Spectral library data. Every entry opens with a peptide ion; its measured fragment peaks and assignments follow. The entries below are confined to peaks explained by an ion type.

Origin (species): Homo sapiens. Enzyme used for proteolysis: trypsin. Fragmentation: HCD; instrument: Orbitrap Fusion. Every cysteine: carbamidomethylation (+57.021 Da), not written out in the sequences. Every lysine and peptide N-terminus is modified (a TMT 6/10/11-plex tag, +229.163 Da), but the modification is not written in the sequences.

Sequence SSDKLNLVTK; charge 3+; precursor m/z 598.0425
230.170 100 cleaved tag
376.276 40 y1
477.322 40 y2
519.258 11 b3
552.326 15 b6²⁺
576.392 16 y3
608.870 10 b7²⁺
637.434 6 y7²⁺
658.406 7 b8²⁺
Match confidence: almost certain

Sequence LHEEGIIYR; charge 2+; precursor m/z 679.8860
136.075 20 imm(Y)
158.093 12 y1-NH3
175.119 53 y1
230.170 100 cleaved tag
267.108 14 internal HE
315.259 24 a1
321.155 17 y2-NH3
338.181 10 y2
343.253 27 b1
369.703 10 b4²⁺
398.213 52 b5²⁺
480.312 17 b2
609.352 11 b3
621.371 27 y5
738.393 11 b4
750.410 25 y6
795.420 30 b5
879.453 24 y7
908.506 24 b6
1016.511 30 y8
1021.587 10 b7
Match confidence: almost certain

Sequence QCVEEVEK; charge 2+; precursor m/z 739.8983
230.169 100 cleaved tag
330.231 22 a1
358.228 35 b1
376.274 37 y1
490.262 10 a2
505.317 23 y2
518.262 25 b2
589.333 12 a3
604.385 21 y3
617.328 14 b3
718.371 6 a4
731.383 11 parent-NH3²⁺
733.427 17 y4
746.369 25 b4
847.419 8 a5
862.477 18 y5
875.410 41 b5
946.479 6 a6
961.536 10 y6
974.476 24 b6
1103.526 20 b7
1121.561 28 y7
Match confidence: almost certain

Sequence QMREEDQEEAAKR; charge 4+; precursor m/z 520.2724
158.092 14 y1-NH3
175.118 80 y1
230.170 100 cleaved tag
337.729 35 y4²⁺
358.227 18 b1
402.249 21 y5²⁺
466.775 17 y6²⁺
509.744 52 b6²⁺
530.800 28 y7²⁺
573.772 15 b7²⁺
588.313 14 y8²⁺
638.291 18 b8²⁺
702.816 14 b9²⁺
Match confidence: almost certain

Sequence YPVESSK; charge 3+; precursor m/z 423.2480
136.075 7 imm(Y)
230.170 62 cleaved tag
365.237 10 a1
376.274 100 y1
393.232 78 b1
463.307 16 y2
490.283 10 b2
550.340 20 y3
561.356 10 a3
589.357 19 b3
661.370 6 y4-H2O
679.383 7 y4
718.386 5 b4
Match confidence: almost certain

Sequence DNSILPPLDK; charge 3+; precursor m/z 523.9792
167.118 4 internal PP-CO
183.149 23 internal LP-CO
195.112 4 internal PP
211.145 10 internal LP
230.170 36 cleaved tag
308.195 4 internal LPP
326.170 3 internal PLD
345.197 7 b1
351.222 37 y4²⁺
376.275 53 y1
399.749 45 y5²⁺
423.224 4 internal PPLD
431.245 3 a2
441.232 3 b2-H2O
459.240 15 b2
491.301 47 y2
518.276 27 a3
528.258 14 b3-H2O
546.270 100 b3
604.385 38 y3
631.359 41 a4
641.347 9 b4-H2O
659.354 79 b4
701.437 71 y4
744.445 8 a5
772.440 33 b5
798.491 18 y5
Match confidence: almost certain